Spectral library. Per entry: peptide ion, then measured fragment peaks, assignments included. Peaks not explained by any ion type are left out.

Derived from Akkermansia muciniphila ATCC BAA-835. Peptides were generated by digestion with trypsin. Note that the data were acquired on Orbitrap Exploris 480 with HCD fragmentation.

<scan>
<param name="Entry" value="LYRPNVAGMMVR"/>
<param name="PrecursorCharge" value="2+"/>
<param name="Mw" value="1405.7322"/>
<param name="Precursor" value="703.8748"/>
<mz>104.053 112.087 136.076 157.109 158.092 175.119 249.160 257.160 416.230 433.257 487.750 557.292 565.798 593.293 647.335 664.333 694.877 695.370 763.387 871.482 974.495 1002.524 1113.569 1133.570 1204.642 1232.641</mz>
<rel>11 6 16 8 5 36 9 4 4 19 6 8 4 4 4 8 29 100 4 12 52 12 6 12 13 15</rel>
<label>"Imm-M" "Imm-R-NH3" "Imm-Y" "y1-H2O+" "y1-NH3+" "y1+" "a2+" "y2-NH3+" "b3-NH3+" "b3+" "y9++" "y10-NH3++" "y10++" "y5+" "y11++" "y6+" "p-H2O++" "p-NH3++" "y7+" "b8+" "y9+" "b9+" "y10-NH3+" "b10+" "a11+" "b11+"</label>
</scan>
Confidence in the match: high

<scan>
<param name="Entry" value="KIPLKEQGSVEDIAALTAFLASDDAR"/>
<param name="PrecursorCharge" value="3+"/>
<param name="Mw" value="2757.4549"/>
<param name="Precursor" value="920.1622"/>
<mz>120.081 175.119 242.186 246.156 272.160 361.183 476.211 563.242 634.278 662.860 719.402 747.364 754.920 781.437 790.439 838.476 846.979 888.495 894.431 897.505 914.483 924.018 933.027 965.468 1066.519 1179.603 1250.642 1259.140 1321.670 1324.705 1437.809</mz>
<rel>13 14 22 30 13 12 8 38 65 26 15 50 25 6 41 6 16 16 84 12 7 14 8 71 100 41 37 10 25 8 6</rel>
<label>"Imm-F" "y1+" "b2+" "y2+" "int. LAS" "y3+" "y4+" "y5+" "y6+" "b12++" "b13++" "y7+" "b14++" "b15-H2O++" "b15++" "b16-NH3++" "b16++" "b17-H2O++" "y8+" "b17++" "p-NH3+++" "b18-H2O++" "b18++" "y9+" "y10+" "y11+" "y12+" "y24++" "y13+" "b12+" "b13+"</label>
</scan>
Confidence in the match: high

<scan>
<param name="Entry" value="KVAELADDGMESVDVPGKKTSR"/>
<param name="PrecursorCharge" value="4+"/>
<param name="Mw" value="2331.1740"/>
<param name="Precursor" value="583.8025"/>
<mz>102.055 104.053 141.103 159.113 169.097 175.119 187.108 199.072 215.103 217.082 231.063 261.090 283.177 288.083 299.206 302.135 363.197 387.235 428.252 431.177 436.770 491.294 494.284 513.340 541.335 543.818 587.333 612.369 642.849 643.337 651.854 676.416 702.338 709.391 717.380 727.396 745.892 773.463 803.401 842.427 860.919 871.450 881.444 899.448 987.563 1012.474 1030.485</mz>
<rel>15 34 3 9 5 5 12 3 4 3 4 4 4 5 3 17 6 56 9 9 22 6 32 4 17 22 66 10 23 20 56 9 3 3 7 10 9 100 3 6 4 3 5 45 14 3 16</rel>
<label>"Imm-E" "Imm-M" "b3-H2O++" "int. SV-CO" "int. SV-H2O" "y1+" "int. SV" "int. ES-H2O" "int. VD" "int. ES" "int. DD" "int. ME" "int. PGK" "int. DDG" "b3+" "int. SVD" "y3+" "y7++" "b4+" "int. ESVD" "y8++" "y4+" "y9++" "a5+" "b5+" "y10++" "y11++" "b6+" "y12-H2O++" "y12-NH3++" "y12++" "y6+" "y20+++" "b7-H2O+" "y13++" "b7+" "y14++" "y7+" "y15++" "b8+" "y16++" "a9+" "b9-H2O+" "b9+" "y9+" "b10-H2O+" "b10+"</label>
</scan>
Confidence in the match: high